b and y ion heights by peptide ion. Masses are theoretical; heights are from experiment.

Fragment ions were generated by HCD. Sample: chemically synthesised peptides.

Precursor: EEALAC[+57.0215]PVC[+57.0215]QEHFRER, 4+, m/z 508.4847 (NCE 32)
175.119	60	y1
259.092	30	b2
330.130	50	b3
372.699	30	y5^2
387.845	20	y8^3
437.220	30	y6^2
443.214	50	b4
453.219	200	y10^3
501.249	50	y7^2
506.563	70	y11^3
514.251	50	b5
581.265	529	y8^2
630.799	160	y9^2
674.281	30	b6
679.325	999	y10^2
744.390	20	y5
759.340	70	y11^2
794.859	80	y12^2

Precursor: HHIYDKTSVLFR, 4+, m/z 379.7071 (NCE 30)
138.066	70	b2^2
175.119	360	y1
218.139	60	y3^2
275.125	799	b2
322.187	949	y2
328.163	20	b8^3
333.653	20	b5^2
388.209	280	b3
425.761	20	y7^2
435.271	999	y3
448.225	30	b7^2
491.741	70	b8^2
534.340	110	y4
551.273	70	b4
621.372	160	y5
666.299	100	b5
722.420	150	y6
794.394	20	b6

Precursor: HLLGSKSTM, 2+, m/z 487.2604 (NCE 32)
150.058	190	y1
251.106	170	y2
251.150	999	b2
338.138	150	y3
362.211	60	b7^2
364.234	100	b3
421.256	40	b4
466.233	80	y4
508.288	110	b5
553.265	60	y5
610.286	170	y6
636.383	90	b6
723.371	350	y7
836.455	150	y8

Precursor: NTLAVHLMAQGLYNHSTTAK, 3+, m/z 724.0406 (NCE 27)
147.113	138	y1
216.098	414	b2
319.198	64	y3
329.182	159	b3
379.693	74	y7^2
400.219	266	b4
461.225	138	y8^2
476.258	510	b9^2
507.277	106	y5
546.278	96	y10^2
568.798	53	b11^2
636.346	96	b6
644.336	96	y6
645.826	106	y12^2
711.346	181	y13^2
749.430	106	b7
758.379	202	y7
767.888	138	y14^2
836.417	701	y15^2
880.471	85	b8
885.951	574	y16^2
921.470	999	y17^2
926.462	96	b17^2
951.508	96	b9
978.012	627	y18^2
1028.536	74	y19^2
1034.526	96	y9
1091.548	202	y10
1136.588	170	b11
1219.607	74	y11
1290.644	85	y12
1421.684	85	y13

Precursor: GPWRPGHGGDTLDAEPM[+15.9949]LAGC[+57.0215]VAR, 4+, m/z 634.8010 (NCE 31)
155.081	40	b2
175.119	90	y1
246.156	40	y2
253.131	20	y4^2
341.161	20	b3
345.224	40	y3
373.703	10	y7^2
394.701	40	b7^2
423.212	10	b8^2
447.220	20	y8^2
449.546	40	b13^3
473.225	30	b14^3
495.747	849	y9^2
497.262	190	b4
505.255	80	y4
509.236	90	b10^2
548.590	20	b16^3
559.760	120	b11^2
560.268	90	y10^2
562.277	789	y5
597.602	20	b17^3
616.302	160	b12^2
633.314	749	y6
651.336	40	b6
673.815	699	b13^2
709.334	589	b14^2
709.842	460	y13^2
746.398	589	y7
760.366	90	y14^2
773.855	999	b15^2
788.395	70	b7
822.382	40	b16^2
845.417	30	b8
893.433	90	y8
895.899	120	b17^2
902.438	20	b9
990.486	100	y9
1017.465	30	b10
1118.513	20	b11
1231.597	10	b12
1346.624	20	b13
1546.703	30	b15

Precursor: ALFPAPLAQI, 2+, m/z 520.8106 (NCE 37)
132.102	529	y1
185.128	999	b2
260.160	170	y2
331.198	120	y3
332.197	210	b3
429.250	200	b4
500.287	250	b5
541.334	549	y5
597.340	250	b6
709.424	100	y7
710.424	190	b7